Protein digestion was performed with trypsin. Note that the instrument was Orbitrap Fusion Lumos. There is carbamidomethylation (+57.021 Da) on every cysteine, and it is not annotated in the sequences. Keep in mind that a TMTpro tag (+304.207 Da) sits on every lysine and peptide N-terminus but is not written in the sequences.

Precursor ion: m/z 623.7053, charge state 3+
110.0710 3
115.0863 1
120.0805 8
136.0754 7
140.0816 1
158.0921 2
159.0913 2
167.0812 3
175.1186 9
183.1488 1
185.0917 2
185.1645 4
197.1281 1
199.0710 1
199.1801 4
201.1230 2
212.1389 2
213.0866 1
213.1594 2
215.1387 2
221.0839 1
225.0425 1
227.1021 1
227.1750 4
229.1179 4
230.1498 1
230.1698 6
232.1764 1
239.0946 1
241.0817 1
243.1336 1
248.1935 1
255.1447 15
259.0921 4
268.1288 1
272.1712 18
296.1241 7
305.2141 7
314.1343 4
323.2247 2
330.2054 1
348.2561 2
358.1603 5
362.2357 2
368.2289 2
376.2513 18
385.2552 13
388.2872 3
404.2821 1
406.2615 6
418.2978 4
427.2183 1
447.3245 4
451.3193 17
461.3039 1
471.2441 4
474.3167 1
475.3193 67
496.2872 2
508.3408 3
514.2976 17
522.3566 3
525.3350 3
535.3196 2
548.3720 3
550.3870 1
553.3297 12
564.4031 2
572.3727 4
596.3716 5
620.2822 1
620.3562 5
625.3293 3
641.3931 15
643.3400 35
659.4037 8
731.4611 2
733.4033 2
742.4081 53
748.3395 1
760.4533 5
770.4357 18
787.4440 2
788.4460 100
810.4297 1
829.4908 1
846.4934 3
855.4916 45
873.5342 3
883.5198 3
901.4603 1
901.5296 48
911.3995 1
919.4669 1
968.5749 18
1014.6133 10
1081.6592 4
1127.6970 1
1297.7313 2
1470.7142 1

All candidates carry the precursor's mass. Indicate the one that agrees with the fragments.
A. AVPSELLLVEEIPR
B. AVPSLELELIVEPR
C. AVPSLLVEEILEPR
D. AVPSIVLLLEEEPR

Answer: A

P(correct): 99%
Fragment matches: y1 at 175.1186, y2 at 272.1712, y3 at 385.2552, y4 at 514.2976, y5 at 643.3400, y6 at 742.4081, y7 at 855.4916, y8 at 968.5749, y9 at 1081.6592, y11 at 1297.7313, b1 at 376.2513, b2 at 475.3193, b3 at 572.3727, b4 at 659.4037, b5 at 788.4460, b6 at 901.5296, b7 at 1014.6133, b8 at 1127.6970, y1-NH3 at 158.0921, y2-NH3 at 255.1447, y3-NH3 at 368.2289, y4-H2O at 496.2872, y5-H2O at 625.3293, b4-H2O at 641.3931, b5-H2O at 770.4357, b6-H2O at 883.5198, a1 at 348.2561, a2 at 447.3245, a5 at 760.4533, a6 at 873.5342, PS-H2O internal at 167.0812, PS internal at 185.0917, LV-CO internal at 185.1645, VP internal at 197.1281, LL-CO internal at 199.1801, VE-CO internal at 201.1230, LV internal at 213.1594, EL-CO internal at 215.1387, LL internal at 227.1750, VE internal at 229.1179, EE-H2O internal at 241.0817, EL internal at 243.1336, EE internal at 259.0921, PSE-H2O internal at 296.1241, PSE internal at 314.1343, VEE internal at 358.1603, PSEL internal at 427.2183, LVEE internal at 471.2441, intact tag at 305.2141